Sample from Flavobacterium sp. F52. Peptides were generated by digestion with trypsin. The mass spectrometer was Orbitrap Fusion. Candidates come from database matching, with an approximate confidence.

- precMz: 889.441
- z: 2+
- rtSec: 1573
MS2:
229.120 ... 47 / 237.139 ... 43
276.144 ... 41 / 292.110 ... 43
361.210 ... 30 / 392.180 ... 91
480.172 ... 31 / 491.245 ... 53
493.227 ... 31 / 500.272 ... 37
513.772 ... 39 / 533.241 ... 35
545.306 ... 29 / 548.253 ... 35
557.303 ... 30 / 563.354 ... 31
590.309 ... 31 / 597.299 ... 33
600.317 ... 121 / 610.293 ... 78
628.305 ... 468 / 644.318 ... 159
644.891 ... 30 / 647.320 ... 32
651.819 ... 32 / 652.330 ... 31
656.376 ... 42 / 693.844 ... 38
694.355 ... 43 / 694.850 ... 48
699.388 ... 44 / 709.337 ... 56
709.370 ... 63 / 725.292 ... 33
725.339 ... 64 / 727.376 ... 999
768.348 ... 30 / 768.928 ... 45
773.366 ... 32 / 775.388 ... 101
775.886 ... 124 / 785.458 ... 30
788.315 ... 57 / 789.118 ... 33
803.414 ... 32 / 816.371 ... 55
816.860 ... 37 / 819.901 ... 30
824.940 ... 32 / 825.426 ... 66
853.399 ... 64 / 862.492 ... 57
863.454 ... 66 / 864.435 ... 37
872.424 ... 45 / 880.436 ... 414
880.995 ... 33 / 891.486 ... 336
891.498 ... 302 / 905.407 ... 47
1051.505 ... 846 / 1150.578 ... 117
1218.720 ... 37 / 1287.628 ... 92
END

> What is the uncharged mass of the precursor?
Neutral mass = 2 × (m/z − 1.00728) = 1776.867 Da.

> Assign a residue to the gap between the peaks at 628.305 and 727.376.
The observed gap, 99.071, agrees with the residue mass of valine (V), 99.068.

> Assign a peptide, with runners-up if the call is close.
EVYVHVPTGANYSDVK
Confidence: 99%

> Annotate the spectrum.
b2 = 229.120 | y3 = 361.210 | b3 = 392.180 | int(NYSD) = 480.172 | b4 = 491.245 | b5-18 = 610.293 | b5 = 628.305 | y12^2+ = 644.318 | y13^2+ = 693.844 | b13^2+ = 709.337 | b6-18 = 709.370 | y6 = 725.339 | b6 = 727.376 | y14^2+ = 775.388 | y14^2+ iso1 = 775.886 | y8 = 853.399 | precursor-18^2+ = 880.436 | y10 = 1051.505 | y11 = 1150.578 | y12 = 1287.628

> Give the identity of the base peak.
The annotation at m/z 727.376 is b6, which stands for the first 6 residues (EVYVHV), charge 1+.